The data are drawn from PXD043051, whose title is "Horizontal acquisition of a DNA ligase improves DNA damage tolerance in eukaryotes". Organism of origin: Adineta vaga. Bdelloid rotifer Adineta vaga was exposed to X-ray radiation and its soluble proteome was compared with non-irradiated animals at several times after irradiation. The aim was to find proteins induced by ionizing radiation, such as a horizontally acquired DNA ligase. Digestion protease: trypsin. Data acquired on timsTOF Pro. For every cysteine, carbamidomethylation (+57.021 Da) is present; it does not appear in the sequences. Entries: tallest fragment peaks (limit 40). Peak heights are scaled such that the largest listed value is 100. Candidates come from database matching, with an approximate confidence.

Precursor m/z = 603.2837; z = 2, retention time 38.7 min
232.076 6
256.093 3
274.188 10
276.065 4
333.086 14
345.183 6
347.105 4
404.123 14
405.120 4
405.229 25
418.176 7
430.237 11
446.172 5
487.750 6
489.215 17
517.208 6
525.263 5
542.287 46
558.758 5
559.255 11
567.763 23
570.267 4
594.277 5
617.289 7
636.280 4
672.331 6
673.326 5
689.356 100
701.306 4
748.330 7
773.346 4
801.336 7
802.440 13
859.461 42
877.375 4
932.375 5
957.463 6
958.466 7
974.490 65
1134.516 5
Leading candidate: ACDGIFHMVR 99%
Molecular formula: C51H80N16O14S2 | Calculated mass: 1204.5481 Da | Mass error: +3.9 ppm | Bond coverage: 8 of 9 | Observed mass: 1204.553 Da | Order not shown by the fragments: V9-R10
Labelled peaks:
b2	232.076
y2	274.188
int CD	276.065
int CDG	333.086
y5 2+	345.183
b3	347.105
b4	404.123
y3	405.229
y7 2+	430.237
int CDGI	446.172
y8 2+	487.750
a5	489.215
b5	517.208
y4-NH3	525.263
y4	542.287
y9-H2O 2+	558.758
y9-NH3 2+	559.255
y9 2+	567.763
p-H2O 2+	594.277
y5-NH3	672.331
y5	689.356
a7	773.346
b7	801.336
y6	802.440
y7	859.461
b8	932.375
y8-NH3	957.463
y8-NH3 M+1	958.466
y8	974.490
y9	1134.516